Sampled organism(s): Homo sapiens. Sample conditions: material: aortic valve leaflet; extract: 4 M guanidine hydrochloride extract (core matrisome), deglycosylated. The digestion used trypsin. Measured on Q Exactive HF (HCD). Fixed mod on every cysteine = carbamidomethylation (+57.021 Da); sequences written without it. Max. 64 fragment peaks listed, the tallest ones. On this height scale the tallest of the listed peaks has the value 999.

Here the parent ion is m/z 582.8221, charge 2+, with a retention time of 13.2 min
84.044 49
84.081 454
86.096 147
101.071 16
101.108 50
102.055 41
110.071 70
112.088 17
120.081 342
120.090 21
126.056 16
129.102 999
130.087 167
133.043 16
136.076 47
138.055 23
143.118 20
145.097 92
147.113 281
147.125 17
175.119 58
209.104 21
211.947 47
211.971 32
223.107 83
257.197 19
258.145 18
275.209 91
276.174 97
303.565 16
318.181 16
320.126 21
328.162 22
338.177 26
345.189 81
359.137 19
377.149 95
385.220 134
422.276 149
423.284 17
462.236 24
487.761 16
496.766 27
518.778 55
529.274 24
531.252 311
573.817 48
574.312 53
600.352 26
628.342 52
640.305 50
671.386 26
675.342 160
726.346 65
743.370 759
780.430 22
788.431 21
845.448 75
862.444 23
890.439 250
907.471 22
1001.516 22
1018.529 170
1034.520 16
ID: RLDGSVDFKK
Certainty: 99%
Competing matches: none found
Modifications: none
Elemental formula: C51H85N15O16
Precursor error: -0.2 ppm
Backbone bonds with an ion: 6 of 9
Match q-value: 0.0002
Source protein: Fibrinogen gamma chain (FGG, P02679)
Position in protein: 223-232
Protein's organism: Homo sapiens
Interpreted peaks:
147.113 y_1
275.209 y_2
422.276 y_3
780.430 y_7
385.220 b_3
529.274 b_5
628.342 b_6
743.370 b_7
890.439 b_8
1018.529 b_9
129.102 y_1-H2O
130.087 y_1-NH3
257.197 y_2-H2O
726.346 b_7-NH3
862.444 a_8
573.817 precursor-H2O^2
574.312 precursor-NH3^2
276.174 FK internal
84.081 immonium K-NH3
86.096 immonium L/I
101.108 immonium K
112.088 immonium R-NH3
120.081 immonium F